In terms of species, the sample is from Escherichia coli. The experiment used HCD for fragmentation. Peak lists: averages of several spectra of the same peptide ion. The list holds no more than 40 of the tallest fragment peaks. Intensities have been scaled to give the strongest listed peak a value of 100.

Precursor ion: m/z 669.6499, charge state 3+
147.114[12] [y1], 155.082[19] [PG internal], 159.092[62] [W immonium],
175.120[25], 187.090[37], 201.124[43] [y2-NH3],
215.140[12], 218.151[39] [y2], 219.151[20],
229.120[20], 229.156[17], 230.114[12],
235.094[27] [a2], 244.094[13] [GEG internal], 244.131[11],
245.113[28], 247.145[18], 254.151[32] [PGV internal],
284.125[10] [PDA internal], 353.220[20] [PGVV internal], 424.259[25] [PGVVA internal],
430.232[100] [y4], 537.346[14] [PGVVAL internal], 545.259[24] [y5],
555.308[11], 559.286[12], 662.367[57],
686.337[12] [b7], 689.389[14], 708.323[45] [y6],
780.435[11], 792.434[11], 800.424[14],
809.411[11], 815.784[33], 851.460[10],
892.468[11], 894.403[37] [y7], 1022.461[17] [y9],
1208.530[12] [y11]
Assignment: MMPGVVALGEGAWYDPDAK (confidence 99%)
Modifications: none; Theoretical neutral mass: 2005.9278 Da; Share of listed intensity explained: 59%; From protein: Dimethyl sulfoxide reductase DmsA (dmsA, P18775); Position in protein: 761-779; Organism: Escherichia coli; Stretches of unproven order: M1-A7, G9-E10, G11-A12, P16-D17